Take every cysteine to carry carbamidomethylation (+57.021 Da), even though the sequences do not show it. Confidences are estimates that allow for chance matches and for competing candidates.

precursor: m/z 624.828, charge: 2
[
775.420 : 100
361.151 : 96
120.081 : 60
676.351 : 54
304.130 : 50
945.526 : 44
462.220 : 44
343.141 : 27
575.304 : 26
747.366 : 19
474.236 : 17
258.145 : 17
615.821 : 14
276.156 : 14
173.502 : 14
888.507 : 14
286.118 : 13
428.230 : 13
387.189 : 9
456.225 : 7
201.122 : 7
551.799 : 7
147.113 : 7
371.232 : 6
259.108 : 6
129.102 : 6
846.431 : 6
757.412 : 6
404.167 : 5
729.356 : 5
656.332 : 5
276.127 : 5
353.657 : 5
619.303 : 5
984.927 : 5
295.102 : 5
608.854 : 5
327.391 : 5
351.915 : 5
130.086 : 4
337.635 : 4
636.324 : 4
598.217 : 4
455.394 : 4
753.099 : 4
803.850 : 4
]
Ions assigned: [(147.113, "y1 +K"), (276.156, "y2 +E"), (462.220, "y4 +GE"), (575.304, "y5 +I"), (676.351, "y6 +T"), (775.420, "y7 +V"), (888.507, "y8 +I"), (945.526, "y9 +G"), (304.130, "b2 +(+27.99)-QF"), (361.151, "b3 +G"), (474.236, "b4 +I"), (129.102, "y1-H2O"), (130.086, "y1-NH3"), (258.145, "y2-H2O"), (387.189, "y3-H2O"), (757.412, "y7-H2O"), (286.118, "b2-H2O"), (343.141, "b3-H2O"), (456.225, "b4-H2O"), (615.821, "parent-H2O++"), (201.122, "VT internal"), (371.232, "GIVT internal"), (120.081, "immonium F")]
Proposed peptide: (+27.99)-QFGIVTIGEEK
Confidence: 0.85
Other possibilities: none
Modifications: formylation on the N-terminus
Bonds covered: 8 of 10
From protein: Neuronal membrane glycoprotein M6-a (Gpm6a, P35802)
Species: Mus musculus
Precursor neutral mass: 1247.641 Da
Residues the ladder does not order: Q1-F2, G8-E9

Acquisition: Organism of origin: Mus musculus. The digesting enzyme was trypsin. Which instrument? Orbitrap Fusion.